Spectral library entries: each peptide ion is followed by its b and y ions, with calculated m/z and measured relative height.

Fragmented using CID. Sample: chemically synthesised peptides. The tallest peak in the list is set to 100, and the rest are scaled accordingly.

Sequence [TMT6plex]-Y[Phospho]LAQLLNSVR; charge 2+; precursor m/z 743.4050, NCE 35
274.187 9 y2
351.219 3 y6++
361.219 21 y3
415.248 2 y7++
450.767 2 y8++
473.200 57 b1
475.262 50 y4
507.309 3 y9++
586.284 40 b2
588.346 58 y5
657.321 62 b3
701.430 76 y6
785.380 97 b4
829.489 45 y7
898.464 99 b5
900.526 92 y8
1011.548 100 b6
1013.610 51 y9
1125.591 51 b7
1212.623 10 b8
1311.691 28 b9

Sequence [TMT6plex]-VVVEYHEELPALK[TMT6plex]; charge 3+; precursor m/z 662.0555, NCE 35
560.397 5 y3
656.418 3 b4
657.450 13 y4
664.874 100 y9++
748.403 11 b11++
770.534 18 y5
804.945 5 b12++
819.481 24 b5
899.576 13 y6
956.540 8 b6
1028.619 8 y7
1327.710 3 b9

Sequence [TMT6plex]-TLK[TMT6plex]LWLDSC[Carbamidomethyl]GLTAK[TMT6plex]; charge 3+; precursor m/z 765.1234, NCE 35
331.218 3 b1
359.737 1 y5++
376.276 37 y1
401.284 17 b3++
439.752 3 y6++
444.302 7 b2
447.313 17 y2
457.826 13 b4++
483.268 2 y7++
548.361 39 y3
550.865 46 b5++
597.323 6 y9++
607.407 21 b6++
661.445 16 y4
664.921 100 b7++
690.363 16 y10++
708.437 29 b8++
718.466 37 y5
746.905 17 y11++
788.452 14 b9++
801.560 6 b3
816.963 35 b10++
873.505 73 b11++
878.497 14 y6
914.644 12 b4
924.029 28 b12++
925.534 11 y12++
959.547 14 b13++
965.529 66 y7
1080.556 21 y8
1100.723 4 b5
1193.640 9 y9
1213.807 3 b6
1328.834 5 b7
1379.719 7 y10
1415.866 3 b8
1492.803 1 y11
1575.897 1 b9
1847.050 1 b12

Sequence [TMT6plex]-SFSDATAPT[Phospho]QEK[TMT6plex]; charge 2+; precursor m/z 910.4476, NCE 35
317.202 9 b1
376.276 100 y1
464.271 6 b2
505.318 35 y2
542.268 2 y7++
551.303 3 b3
633.377 39 y3
635.300 2 y9++
666.330 92 b4
737.367 19 b5
752.350 2 y11++
814.391 27 y4
838.414 57 b6
911.444 1 y5
982.481 12 y6
1006.504 2 b8
1083.528 9 y7
1154.566 33 y8
1315.577 1 b10
1356.625 4 y10
1444.620 10 b11

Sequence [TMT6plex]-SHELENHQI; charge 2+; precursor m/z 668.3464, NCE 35
260.160 2 y2
397.219 3 y3
454.261 2 b2
470.240 2 b6++
511.262 4 y4
538.770 29 b7++
583.304 7 b3
602.799 100 b8++
640.305 2 y5
696.388 3 b4
753.389 3 y6
825.430 10 b5
882.432 1 y7
939.473 11 b6
1076.532 10 b7

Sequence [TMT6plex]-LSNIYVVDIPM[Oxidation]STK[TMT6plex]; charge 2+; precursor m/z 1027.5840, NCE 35
343.254 3 b1
376.276 14 y1
430.286 7 b2
477.323 6 y2
544.329 22 b3
564.355 6 y3
617.849 2 y9++
657.413 25 b4
699.381 2 y10++
711.391 1 y4
808.444 52 y5
820.477 36 b5
856.461 3 y13++
919.545 56 b6
921.528 49 y6
1036.555 6 y7
1133.640 100 b8
1135.623 23 y8
1234.691 11 y9
1246.724 57 b9
1343.777 1 b10
1397.755 16 y10
1490.813 3 b11
1510.839 1 y11
1577.845 1 b12
1624.882 1 y12
1678.892 3 b13
1711.914 4 y13

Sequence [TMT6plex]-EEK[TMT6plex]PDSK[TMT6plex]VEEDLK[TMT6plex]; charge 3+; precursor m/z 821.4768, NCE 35
359.213 3 b1
376.276 6 y1
423.260 1 b3++
471.787 1 b4++
488.255 7 b2
489.360 48 y2
529.300 33 b5++
604.387 8 y3
659.903 3 y7++
703.419 100 y8++
733.429 8 y4
751.445 12 b7++
760.932 2 y9++
800.979 12 b8++
809.459 12 y10++
845.513 10 b3
862.472 6 y5
865.501 15 b9++
930.022 6 b10++
961.540 6 y6
987.535 63 b11++
988.088 65 y11++
1044.077 11 b12++
1052.609 7 y12++
1057.593 50 b5
1144.625 17 b6
1405.830 14 y8
1617.910 2 y10

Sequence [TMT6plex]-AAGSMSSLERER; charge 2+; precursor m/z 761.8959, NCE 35
301.207 23 b1
304.162 15 y2
372.244 12 b2
429.266 8 b3
460.263 27 y3
516.298 15 b4
589.305 4 y4
610.319 35 b10++
611.796 8 y11++
647.338 19 b5
674.840 100 b11++
702.389 12 y5
734.370 27 b6
789.421 8 y6
821.402 12 b7
876.453 4 y7
934.487 15 b8
1063.529 73 b9
1151.547 8 y10
1219.630 12 b10
1222.584 8 y11
1348.673 54 b11

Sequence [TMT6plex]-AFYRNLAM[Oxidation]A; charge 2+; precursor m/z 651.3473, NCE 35
237.090 6 y2
301.207 19 b1
308.127 4 y3
384.224 9 b4++
421.212 4 y4
427.713 22 y7++
441.245 24 b5++
448.276 15 b2
497.787 23 b6++
533.306 81 b7++
535.254 1 y5
606.823 100 b8++
611.339 57 b3
691.356 4 y6
767.440 11 b4
854.419 14 y7
881.483 3 b5
994.567 5 b6
1001.487 21 y8
1065.604 18 b7

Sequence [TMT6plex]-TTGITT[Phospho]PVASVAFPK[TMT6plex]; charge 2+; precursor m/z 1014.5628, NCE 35
331.218 2 b1
376.276 25 y1
432.266 4 b2
473.328 43 y2
474.789 3 y7++
489.287 9 b3
572.850 5 y9++
602.371 17 b4
620.397 15 y3
691.434 16 y4
703.419 8 b5
713.881 8 y11++
770.423 13 y12++
790.502 7 y5
798.934 2 y13++
849.457 6 y14++
877.534 15 y6
884.433 6 b6
948.572 26 y7
981.486 75 b7
1047.640 5 y8
1080.554 6 b8
1144.693 100 y9
1151.591 6 b9
1238.623 2 b10
1325.707 4 y10
1337.692 2 b11
1408.729 6 b12
1426.754 6 y11
1539.839 2 y12
1555.797 16 b13
1596.860 2 y13
1652.850 10 b14

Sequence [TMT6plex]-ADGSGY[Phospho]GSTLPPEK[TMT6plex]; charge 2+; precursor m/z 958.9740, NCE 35
301.207 1 b1
376.276 9 y1
416.234 20 b2
473.256 3 b3
505.318 3 y2
560.288 2 b4
602.371 7 y3
617.309 1 b5
699.424 100 y4
812.508 7 y5
860.339 3 b6
913.556 3 y6
917.360 3 b7
1000.588 1 y7
1057.609 3 y8
1105.440 2 b9
1218.524 19 b10
1315.577 1 b11
1357.660 1 y10
1444.692 2 y11
1501.714 10 y12
1541.672 4 b13
1616.741 1 y13

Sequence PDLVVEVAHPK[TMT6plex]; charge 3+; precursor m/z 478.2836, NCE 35
188.642 2 y1++
213.087 21 b2
237.168 4 y2++
305.697 10 y3++
326.171 17 b3
341.216 4 y4++
376.276 52 y1
390.750 8 y5++
425.239 19 b4
455.271 26 y6++
473.328 36 y2
504.806 98 y7++
524.308 9 b5
529.287 8 b10++
554.340 66 y8++
610.882 100 y9++
653.350 5 b6
668.395 52 y10++
681.424 4 y4
752.419 1 b7
823.456 4 b8

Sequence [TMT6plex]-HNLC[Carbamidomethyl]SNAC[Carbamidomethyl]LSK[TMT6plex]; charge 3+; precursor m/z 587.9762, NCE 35
232.158 3 y2++
297.682 2 b3++
367.229 3 b1
368.715 17 y4++
376.276 37 y1
377.697 11 b4++
404.233 2 y5++
421.213 2 b5++
461.255 3 y6++
463.308 100 y2
478.234 32 b6++
481.272 4 b2
504.771 12 y7++
513.753 81 b7++
576.392 80 y3
593.768 13 b8++
594.356 16 b3
641.328 2 y9++
650.310 68 b9++
693.826 30 b10++
698.350 2 y10++
736.422 36 y4
754.387 7 b4
807.460 6 y5
841.419 4 b5
955.462 4 b6
1008.535 2 y7
1026.499 8 b7